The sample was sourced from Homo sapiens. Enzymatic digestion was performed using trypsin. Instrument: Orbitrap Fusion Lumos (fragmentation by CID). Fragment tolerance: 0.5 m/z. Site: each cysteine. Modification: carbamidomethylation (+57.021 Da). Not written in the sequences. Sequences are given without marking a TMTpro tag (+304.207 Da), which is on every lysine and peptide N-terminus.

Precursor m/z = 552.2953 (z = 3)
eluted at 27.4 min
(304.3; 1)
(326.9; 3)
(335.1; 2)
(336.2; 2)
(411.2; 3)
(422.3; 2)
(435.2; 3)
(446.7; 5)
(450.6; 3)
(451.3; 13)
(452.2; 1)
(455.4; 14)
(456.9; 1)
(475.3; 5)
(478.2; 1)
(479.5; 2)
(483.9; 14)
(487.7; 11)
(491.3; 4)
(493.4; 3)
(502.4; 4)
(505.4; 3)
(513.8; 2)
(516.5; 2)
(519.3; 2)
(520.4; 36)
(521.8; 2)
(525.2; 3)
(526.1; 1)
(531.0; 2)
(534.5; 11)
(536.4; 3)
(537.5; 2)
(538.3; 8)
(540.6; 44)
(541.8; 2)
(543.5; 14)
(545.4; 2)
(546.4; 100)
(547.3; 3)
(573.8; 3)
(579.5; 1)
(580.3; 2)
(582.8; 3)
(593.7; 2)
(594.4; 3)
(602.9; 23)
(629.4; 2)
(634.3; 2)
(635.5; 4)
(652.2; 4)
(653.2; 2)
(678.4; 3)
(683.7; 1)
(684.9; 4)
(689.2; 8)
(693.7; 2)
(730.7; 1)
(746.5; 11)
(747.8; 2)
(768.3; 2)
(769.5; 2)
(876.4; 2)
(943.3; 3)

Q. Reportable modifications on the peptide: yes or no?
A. No, nothing to report.

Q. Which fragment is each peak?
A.
  546.4 parent-H2O^3
  520.4 y2-H2O
  602.9 b9^2
  483.9 y6^2
  455.4 y5^2
  451.3 y1
  746.5 b5
  534.5 y7^2
  689.2 b4
  538.3 y2
  502.4 b7^2
  491.3 b2
  635.5 y3-NH3
  582.8 y8^2
  452.2 y1 isotope

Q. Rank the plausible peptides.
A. GEPTGPCNSK
Confidence in the match: 0.99
Next best: none